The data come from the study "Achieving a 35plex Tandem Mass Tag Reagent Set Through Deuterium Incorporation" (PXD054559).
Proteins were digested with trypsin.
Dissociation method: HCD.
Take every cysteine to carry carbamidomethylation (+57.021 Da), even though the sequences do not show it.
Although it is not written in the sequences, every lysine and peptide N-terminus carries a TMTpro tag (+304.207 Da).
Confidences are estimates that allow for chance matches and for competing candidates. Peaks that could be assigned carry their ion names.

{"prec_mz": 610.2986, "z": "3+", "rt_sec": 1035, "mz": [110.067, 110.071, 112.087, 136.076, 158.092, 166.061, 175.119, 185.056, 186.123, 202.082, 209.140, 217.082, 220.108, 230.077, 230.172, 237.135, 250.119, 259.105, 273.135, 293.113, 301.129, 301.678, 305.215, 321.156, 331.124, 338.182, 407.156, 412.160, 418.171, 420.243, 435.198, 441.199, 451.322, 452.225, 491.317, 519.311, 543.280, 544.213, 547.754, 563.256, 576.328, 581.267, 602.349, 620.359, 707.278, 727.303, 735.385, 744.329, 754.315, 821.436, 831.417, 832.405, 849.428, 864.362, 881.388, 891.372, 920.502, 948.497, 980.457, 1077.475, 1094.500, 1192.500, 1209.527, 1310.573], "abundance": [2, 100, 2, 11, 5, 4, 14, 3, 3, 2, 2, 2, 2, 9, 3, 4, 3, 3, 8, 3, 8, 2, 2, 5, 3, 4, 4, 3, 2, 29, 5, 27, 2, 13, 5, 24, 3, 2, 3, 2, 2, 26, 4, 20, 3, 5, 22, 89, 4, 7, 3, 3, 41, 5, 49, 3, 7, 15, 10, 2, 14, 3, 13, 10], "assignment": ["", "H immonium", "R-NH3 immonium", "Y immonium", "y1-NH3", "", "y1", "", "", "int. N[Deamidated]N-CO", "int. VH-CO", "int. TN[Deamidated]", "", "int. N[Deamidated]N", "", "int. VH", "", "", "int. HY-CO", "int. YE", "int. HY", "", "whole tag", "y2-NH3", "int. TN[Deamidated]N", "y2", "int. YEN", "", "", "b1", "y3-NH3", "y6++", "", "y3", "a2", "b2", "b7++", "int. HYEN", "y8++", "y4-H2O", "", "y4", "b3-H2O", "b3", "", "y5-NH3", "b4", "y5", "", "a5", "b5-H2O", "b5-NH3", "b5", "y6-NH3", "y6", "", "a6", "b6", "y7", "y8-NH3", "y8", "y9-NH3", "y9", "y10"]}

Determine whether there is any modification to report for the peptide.
Yes, list deamidation on N4.

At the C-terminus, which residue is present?
Arginine (R)

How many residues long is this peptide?
A total of 12 residues.

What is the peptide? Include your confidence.
DVTN[Deamidated]NVHYENYR (0.99)